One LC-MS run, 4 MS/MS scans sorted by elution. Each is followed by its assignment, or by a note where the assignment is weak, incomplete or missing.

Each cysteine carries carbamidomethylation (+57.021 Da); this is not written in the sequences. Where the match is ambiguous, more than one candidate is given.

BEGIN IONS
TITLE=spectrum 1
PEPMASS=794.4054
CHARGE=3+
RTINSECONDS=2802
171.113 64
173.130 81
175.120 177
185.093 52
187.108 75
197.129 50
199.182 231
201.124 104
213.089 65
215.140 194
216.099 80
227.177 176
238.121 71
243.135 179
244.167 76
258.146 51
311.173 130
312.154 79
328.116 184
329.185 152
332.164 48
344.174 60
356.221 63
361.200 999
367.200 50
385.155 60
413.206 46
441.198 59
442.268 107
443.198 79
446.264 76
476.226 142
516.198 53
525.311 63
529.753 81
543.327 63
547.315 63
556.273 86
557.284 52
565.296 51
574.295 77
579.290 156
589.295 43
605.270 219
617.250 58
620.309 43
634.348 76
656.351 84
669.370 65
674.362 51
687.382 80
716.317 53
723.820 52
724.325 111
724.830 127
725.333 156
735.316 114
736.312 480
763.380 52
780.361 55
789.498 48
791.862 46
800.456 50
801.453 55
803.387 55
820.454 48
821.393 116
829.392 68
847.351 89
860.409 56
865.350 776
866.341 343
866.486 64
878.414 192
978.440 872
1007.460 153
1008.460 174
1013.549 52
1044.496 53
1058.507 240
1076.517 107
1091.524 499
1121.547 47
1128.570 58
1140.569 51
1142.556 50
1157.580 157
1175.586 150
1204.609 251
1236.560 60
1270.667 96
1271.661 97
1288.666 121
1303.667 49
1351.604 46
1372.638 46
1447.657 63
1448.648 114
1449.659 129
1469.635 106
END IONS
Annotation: 175.120 (y1 +R), 361.200 (y2 +W), 476.226 (y3 +D), 605.270 (y4 +E), 736.312 (y5 +M), 865.350 (y6 +E), 978.440 (y7 +I), 1091.524 (y8 +L), 1204.609 (y9 +L), 1303.667 (y10 +V), 201.124 (b2 +IS), 329.185 (b3 +Q), 442.268 (b4 +L), 674.362 (b6 +TM), 821.393 (b7 +M(+15.99)), 878.414 (b8 +G), 1076.517 (b10 +PT), 1175.586 (b11 +V), 1288.666 (b12 +L), 344.174 (y2-NH3), 847.351 (y6-H2O), 311.173 (b3-H2O), 312.154 (b3-NH3), 525.311 (b5-H2O), 656.351 (b6-H2O), 803.387 (b7-H2O), 860.409 (b8-H2O), 1058.507 (b10-H2O), 1157.580 (b11-H2O), 1270.667 (b12-H2O), 173.130 (a2), 197.129 (int. LT-H2O), 199.182 (int. LL-CO), 215.140 (int. LT), 216.099 (int. SQ), 227.177 (int. LL), 243.135 (int. IE), 356.221 (int. LIE), 1271.661 (b12-H2O+i)
ID: ISQLTMM(+15.99)GPTVLLIEMEDWR isolated at M+2
Estimated confidence: high, 95%
Mods: oxidation on M7

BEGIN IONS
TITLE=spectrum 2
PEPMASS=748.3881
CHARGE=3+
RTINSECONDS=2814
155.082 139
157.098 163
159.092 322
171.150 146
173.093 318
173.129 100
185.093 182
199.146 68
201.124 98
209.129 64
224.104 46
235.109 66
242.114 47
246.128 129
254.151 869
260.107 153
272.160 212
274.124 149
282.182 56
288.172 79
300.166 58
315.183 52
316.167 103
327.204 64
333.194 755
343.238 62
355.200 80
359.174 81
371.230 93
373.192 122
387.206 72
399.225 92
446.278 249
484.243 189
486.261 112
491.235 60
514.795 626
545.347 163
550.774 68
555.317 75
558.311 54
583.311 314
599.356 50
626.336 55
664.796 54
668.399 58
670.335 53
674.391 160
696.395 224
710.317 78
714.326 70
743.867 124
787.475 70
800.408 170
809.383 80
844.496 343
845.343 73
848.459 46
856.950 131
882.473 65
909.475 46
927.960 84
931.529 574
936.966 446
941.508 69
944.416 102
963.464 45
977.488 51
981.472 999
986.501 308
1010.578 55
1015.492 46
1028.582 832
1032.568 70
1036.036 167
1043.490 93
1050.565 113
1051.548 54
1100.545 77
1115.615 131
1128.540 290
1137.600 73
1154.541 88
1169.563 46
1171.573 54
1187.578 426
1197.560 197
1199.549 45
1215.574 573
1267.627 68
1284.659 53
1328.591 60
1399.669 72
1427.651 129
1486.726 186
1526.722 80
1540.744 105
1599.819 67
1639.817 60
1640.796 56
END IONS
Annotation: 333.194 (y2 +WK), 446.278 (y3 +I), 545.347 (y4 +V), 674.391 (y5 +E), 787.475 (y6 +L), 844.496 (y7 +G), 931.529 (y8 +S), 1028.582 (y9 +P), 514.795 (y9(2+)), 1115.615 (y10 +S), 558.311 (y10(2+)), 1486.726 (y13 +SD(+21.98)F), 743.867 (y13(2+)), 1599.819 (y14 +I), 800.408 (y14(2+)), 856.950 (y15(2+) +L), 936.966 (y16(2+) +C), 986.501 (y17(2+) +V), 1036.036 (y18(2+) +V), 173.093 (b2 +AT), 272.160 (b3 +V), 371.230 (b4 +V), 981.472 (b9), 1128.540 (b10 +F), 1215.574 (b11 +S), 1399.669 (b13 +PS), 315.183 (y2-H2O), 316.167 (y2-NH3), 1010.578 (y9-H2O), 927.960 (y16-H2O(2+)), 977.488 (y17-H2O(2+)), 155.082 (b2-H2O), 254.151 (b3-H2O), 626.336 (b6-H2O), 963.464 (b9-H2O), 1197.560 (b11-H2O), 343.238 (a4), 1100.545 (a10), 1187.578 (a11), 157.098 (int. SP-CO), 171.150 (int. VV-CO), 173.129 (int. TV-CO), 185.093 (int. SP), 199.146 (int. VV), 201.124 (int. TV), 224.104 (int. PSG-H2O), 235.109 (int. FS), 242.114 (int. PSG), 246.128 (int. CL-CO), 260.107 (int. VC), 274.124 (int. CL), 355.200 (int. PSGL), 359.174 (int. VVC), 373.192 (int. VCL), 387.206 (int. CLI), 399.225 (int. GLEV), 484.243 (int. PSGLE), 583.311 (int. PSGLEV), 159.092 (imm(W))
ID: ATVVCLISDFSPSGLEVIWK, carrying a sodium ion in place of a proton (+21.982 Da) at an undetermined site
Estimated confidence: high, 90%

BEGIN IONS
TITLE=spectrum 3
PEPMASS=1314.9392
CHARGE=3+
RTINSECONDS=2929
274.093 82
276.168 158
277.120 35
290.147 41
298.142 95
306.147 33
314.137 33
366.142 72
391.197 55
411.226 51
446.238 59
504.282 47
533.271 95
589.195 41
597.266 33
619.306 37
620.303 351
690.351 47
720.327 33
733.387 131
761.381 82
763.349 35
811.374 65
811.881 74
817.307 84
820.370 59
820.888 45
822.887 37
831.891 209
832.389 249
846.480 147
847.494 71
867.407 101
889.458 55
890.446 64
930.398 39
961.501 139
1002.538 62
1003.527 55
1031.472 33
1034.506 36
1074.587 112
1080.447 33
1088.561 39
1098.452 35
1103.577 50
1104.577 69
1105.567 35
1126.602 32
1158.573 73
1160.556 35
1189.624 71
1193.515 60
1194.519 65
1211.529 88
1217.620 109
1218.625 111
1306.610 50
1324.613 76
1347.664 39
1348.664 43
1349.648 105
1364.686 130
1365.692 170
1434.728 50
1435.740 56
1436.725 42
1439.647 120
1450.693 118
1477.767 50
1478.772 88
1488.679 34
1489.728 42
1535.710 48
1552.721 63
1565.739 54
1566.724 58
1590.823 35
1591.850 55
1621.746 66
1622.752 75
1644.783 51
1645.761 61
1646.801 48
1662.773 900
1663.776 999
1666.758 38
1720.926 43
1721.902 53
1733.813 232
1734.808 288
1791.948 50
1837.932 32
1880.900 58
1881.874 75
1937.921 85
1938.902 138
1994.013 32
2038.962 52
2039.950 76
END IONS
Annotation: 290.147 (y2 +DR), 446.238 (y4 +GV), 533.271 (y5 +S), 620.303 (y6 +S), 733.387 (y7 +L), 846.480 (y8 +L), 961.501 (y9 +D), 1074.587 (y10 +L), 1189.624 (y11 +D), 1349.648 (y12 +C), 1450.693 (y13 +T), 1565.739 (y14 +D), 1662.773 (y15 +P), 831.891 (y15(2+)), 1733.813 (y16 +A), 867.407 (y16(2+)), 1880.900 (y17 +F), 1937.921 (y18 +G), 2038.962 (y19 +T), 1194.519 (y22(2+) +SMM), 1098.452 (b10), 1211.529 (b11 +I), 1324.613 (b12 +L), 1439.647 (b13 +D), 1552.721 (b14 +I), 1644.783 (y15-H2O), 1645.761 (y15-NH3), 822.887 (y15-H2O(2+)), 1080.447 (b10-H2O), 1193.515 (b11-H2O), 1306.610 (b12-H2O), 1535.710 (b14-NH3), 1621.746 (b15-H2O), 1622.752 (b15-NH3), 1938.902 (b18-CH4SO), 306.147 (int. TGF), 314.137 (int. PDT), 589.195 (int. PDTCD), 832.389 (y15(2+)+i), 1663.776 (y15+i), 1734.808 (y16+i), 2039.950 (y19+i)
ID: YLGNEDATM(+15.99)SILDISMMTGFAPDTCDLDLLSSGVDR isolated at M+3
Estimated confidence: very high, 99%
Mods: oxidation on M9

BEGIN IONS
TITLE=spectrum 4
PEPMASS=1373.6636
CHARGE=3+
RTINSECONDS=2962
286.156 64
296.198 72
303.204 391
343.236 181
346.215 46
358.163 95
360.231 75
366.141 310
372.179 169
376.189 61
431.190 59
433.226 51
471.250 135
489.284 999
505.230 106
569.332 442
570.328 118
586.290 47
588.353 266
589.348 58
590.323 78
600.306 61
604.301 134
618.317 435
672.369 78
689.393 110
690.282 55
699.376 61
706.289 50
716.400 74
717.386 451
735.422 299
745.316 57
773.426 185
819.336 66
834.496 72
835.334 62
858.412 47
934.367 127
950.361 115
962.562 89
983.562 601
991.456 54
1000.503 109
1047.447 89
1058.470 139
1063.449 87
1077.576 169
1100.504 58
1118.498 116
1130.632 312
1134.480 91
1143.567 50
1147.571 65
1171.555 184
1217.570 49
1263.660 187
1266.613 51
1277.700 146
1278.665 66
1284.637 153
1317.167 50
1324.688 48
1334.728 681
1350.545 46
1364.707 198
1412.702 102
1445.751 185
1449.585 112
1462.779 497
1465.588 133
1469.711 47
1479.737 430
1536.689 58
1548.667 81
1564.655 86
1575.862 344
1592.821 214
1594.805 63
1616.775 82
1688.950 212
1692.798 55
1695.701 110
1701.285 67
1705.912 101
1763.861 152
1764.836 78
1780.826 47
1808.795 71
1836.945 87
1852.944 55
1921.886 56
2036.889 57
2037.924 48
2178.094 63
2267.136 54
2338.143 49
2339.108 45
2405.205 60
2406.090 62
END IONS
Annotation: 303.204 (y3 +VGK), 489.284 (y4 +W), 588.353 (y5 +V), 735.422 (y6 +F), 834.496 (y7 +V), 1077.576 (y9 +DQ), 1263.660 (y10 +W), 1364.707 (y11 +T), 1479.737 (y12 +D), 1592.821 (y13 +L), 1705.912 (y14 +L), 1836.945 (y15 +M), 2267.136 (y19), 2338.143 (y20 +A), 360.231 (b3 +FVI), 618.317 (b5 +EE), 717.386 (b6 +V), 1000.503 (b9 +PGE), 1147.571 (b10 +F), 600.306 (b5-H2O), 699.376 (b6-H2O), 590.323 (a5), 689.393 (a6), 346.215 (int. VFV), 358.163 (int. EEV), 372.179 (int. IEE), 433.226 (int. FVW), 471.250 (int. VIEE), 706.289 (int. PGEFM(+15.99)Q)
ID: FVIEEVPGEFM(+15.99)QEDLATDDVMLLDTWDQVFVWVGK isolated at M+2
Estimated confidence: moderate, 70%
Competing matches: FVIEEVPGEFM(+15.99)Q(+0.98)EDLATDDVMLLDTWDQVFVWVGK isolated at M+1, very low, 20%; FVIEEVPGEFMQEDLATDDVM(+15.99)LLDTWDQVFVWVGK isolated at M+2, very low, 10%

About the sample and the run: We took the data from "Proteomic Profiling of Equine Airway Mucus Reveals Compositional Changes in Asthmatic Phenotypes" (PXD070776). The sample material stems from Equus caballus. Recorded for this sample: material: airway mucus from bronchoalveolar lavage fluid; extract: Alcian Blue precipitated mucus pellet, FASP tryptic digest. Peptides were generated by digestion with trypsin. Instrument = Q Exactive HF; fragmentation = HCD.